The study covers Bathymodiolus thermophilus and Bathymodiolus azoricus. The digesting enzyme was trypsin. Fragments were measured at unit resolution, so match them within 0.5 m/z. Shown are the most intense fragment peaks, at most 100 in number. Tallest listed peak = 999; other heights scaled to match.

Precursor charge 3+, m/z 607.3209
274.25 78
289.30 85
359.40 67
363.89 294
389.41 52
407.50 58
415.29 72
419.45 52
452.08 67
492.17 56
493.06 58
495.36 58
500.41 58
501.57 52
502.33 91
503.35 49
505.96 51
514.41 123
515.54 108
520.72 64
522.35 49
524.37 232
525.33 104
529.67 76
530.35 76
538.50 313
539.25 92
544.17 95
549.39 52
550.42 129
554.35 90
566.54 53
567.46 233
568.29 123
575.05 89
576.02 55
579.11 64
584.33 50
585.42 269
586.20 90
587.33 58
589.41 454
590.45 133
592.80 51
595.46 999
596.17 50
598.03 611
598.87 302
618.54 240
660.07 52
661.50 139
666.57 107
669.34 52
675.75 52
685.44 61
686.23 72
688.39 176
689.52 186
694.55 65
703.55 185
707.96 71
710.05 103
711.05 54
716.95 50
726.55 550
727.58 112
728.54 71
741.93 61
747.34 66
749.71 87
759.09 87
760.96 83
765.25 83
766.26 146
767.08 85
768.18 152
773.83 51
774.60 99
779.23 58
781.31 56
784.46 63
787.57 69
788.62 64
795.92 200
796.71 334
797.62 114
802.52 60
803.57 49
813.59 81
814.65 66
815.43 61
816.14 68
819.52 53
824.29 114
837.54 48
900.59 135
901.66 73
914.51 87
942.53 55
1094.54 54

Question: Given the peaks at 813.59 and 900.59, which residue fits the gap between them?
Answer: The difference is 87.00, which corresponds to serine (S), residue mass 87.03.

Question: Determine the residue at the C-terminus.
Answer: Lysine, i.e. K.

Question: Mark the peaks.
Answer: y3+ at 289.30; y7+ at 726.55; y7++ at 363.89; y8+ at 813.59; y9+ at 900.59; y10++ at 524.37; y12++ at 618.54; y14++ at 703.55; y15++ at 768.18; b4+ at 415.29; b6+ at 585.42; b11+ at 1094.54; b6-H2O+ at 567.46; y7+ isotope at 727.58; y9+ isotope at 901.66

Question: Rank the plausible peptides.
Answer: ATIEGLTSM(+15.99)SSPQLVAAK
ID confidence: almost certain, 99%

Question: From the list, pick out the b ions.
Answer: b4, b6 and b11.

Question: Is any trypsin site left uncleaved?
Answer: Count: 0.